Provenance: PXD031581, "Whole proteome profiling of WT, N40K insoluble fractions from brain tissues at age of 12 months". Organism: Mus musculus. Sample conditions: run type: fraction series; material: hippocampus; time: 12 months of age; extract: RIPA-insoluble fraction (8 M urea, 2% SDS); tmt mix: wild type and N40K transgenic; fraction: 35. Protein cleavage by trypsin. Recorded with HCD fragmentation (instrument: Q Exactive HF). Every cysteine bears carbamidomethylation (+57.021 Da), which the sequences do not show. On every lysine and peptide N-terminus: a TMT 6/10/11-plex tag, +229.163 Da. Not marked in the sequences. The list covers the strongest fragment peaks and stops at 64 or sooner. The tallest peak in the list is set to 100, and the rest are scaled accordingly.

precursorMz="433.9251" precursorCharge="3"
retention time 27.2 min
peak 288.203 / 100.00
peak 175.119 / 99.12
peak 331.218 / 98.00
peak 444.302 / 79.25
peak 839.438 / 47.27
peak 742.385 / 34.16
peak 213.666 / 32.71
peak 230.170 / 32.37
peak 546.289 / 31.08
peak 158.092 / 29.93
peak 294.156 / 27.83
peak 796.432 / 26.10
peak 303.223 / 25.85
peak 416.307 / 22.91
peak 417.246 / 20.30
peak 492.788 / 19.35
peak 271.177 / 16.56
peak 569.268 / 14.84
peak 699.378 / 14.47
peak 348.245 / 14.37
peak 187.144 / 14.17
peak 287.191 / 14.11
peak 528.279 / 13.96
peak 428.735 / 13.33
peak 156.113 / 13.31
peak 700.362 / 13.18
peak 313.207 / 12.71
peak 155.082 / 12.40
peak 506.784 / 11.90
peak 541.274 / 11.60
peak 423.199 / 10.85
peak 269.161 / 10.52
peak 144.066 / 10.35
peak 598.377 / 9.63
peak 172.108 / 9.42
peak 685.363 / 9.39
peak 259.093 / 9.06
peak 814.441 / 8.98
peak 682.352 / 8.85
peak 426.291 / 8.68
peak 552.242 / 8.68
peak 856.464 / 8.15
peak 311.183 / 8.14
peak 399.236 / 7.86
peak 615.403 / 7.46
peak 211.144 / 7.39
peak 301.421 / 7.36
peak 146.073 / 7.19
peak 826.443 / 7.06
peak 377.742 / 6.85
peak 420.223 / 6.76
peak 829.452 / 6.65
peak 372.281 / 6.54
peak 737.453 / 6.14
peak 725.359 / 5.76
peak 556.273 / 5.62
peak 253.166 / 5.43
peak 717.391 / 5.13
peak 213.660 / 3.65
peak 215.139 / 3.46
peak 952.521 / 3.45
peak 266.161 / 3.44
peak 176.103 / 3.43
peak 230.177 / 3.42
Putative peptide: TIPGREELR, 99%
Formula: C53[13C]4H99N16[15N]O17
Calculated mass: 1298.7509 Da
Precursor mass error: +1.9 ppm
Matched intensity: 69%
Species: Mus musculus
Residues whose order the peaks leave open: P3-G4
Peak assignments: [(288.20, "y2"), (175.12, "y1"), (331.22, "b1"), (444.30, "b2"), (839.44, "y7-NH3"), (742.39, "y6-NH3"), (230.17, "cleaved tag"), (546.29, "y4"), (158.09, "y1-NH3"), (303.22, "a1"), (416.31, "a2"), (417.25, "y3"), (271.18, "y2-NH3"), (569.27, "internal PGREE"), (528.28, "y4-H2O"), (428.74, "y7++"), (155.08, "internal PG"), (506.78, "b7++"), (598.38, "b4"), (685.36, "y5-NH3"), (259.09, "internal EE"), (682.35, "internal PGREEL"), (426.29, "b2-H2O"), (856.46, "y7"), (311.18, "internal PGR"), (399.24, "y3-H2O"), (211.14, "internal IP"), (377.74, "b5++"), (420.22, "y7-NH3++"), (737.45, "b5-NH3"), (952.52, "y8-NH3")]